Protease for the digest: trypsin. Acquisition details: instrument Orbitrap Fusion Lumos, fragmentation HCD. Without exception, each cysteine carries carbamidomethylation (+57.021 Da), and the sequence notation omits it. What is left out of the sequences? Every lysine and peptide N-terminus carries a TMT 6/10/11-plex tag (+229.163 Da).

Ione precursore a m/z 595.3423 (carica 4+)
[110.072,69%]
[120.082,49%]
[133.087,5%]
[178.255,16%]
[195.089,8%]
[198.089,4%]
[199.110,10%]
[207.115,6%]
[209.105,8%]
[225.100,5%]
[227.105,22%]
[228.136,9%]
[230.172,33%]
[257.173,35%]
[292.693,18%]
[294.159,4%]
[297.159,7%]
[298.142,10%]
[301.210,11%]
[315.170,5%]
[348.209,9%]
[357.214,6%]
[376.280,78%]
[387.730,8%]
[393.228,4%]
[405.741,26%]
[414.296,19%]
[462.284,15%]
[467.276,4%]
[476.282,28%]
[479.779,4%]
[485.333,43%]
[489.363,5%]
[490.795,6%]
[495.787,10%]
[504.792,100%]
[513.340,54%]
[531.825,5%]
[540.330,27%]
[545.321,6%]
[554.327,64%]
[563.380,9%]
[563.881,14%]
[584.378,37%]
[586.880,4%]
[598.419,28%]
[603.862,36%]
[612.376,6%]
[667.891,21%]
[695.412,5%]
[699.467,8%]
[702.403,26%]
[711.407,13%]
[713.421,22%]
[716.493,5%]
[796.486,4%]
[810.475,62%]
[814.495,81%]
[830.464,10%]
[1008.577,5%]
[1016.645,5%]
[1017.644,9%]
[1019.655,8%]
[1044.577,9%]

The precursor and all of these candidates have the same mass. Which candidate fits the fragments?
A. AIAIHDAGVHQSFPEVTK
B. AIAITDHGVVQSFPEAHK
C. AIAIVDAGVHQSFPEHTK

B, namely AIAITDHGVVQSFPEAHK. b and y ions matched to peaks: 5 for A, 23 for B and 5 for C.

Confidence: 99%
Annotation: imm. H 110.07; imm. F 120.08; int. HG 195.09; int. PE-CO 199.11; int. AH 209.11; int. PE 227.11; int. VQ 228.14; cleaved tag 230.17; y_2++ 257.17; y_3++ 292.69; int. HGV 294.16; int. VQS-H2O 297.16; int. PEA 298.14; b_1+ 301.21; int. VQS 315.17; y_4-H2O++ 348.21; y_4++ 357.21; y_1+ 376.28; int. HGVV 393.23; y_5++ 405.74; b_2+ 414.30; b_7-H2O++ 467.28; b_7++ 476.28; b_3+ 485.33; b_8-H2O++ 495.79; b_8++ 504.79; y_2+ 513.34; b_9-H2O++ 545.32; b_9++ 554.33; y_3+ 584.38; b_4+ 598.42; b_10++ 603.86; b_11++ 667.89; y_4-H2O+ 695.41; b_5+ 699.47; b_12-H2O++ 702.40; b_12++ 711.41; y_4+ 713.42; b_6-H2O+ 796.49; y_5+ 810.48; b_6+ 814.50; b_8+ 1008.58; y_7+ 1044.58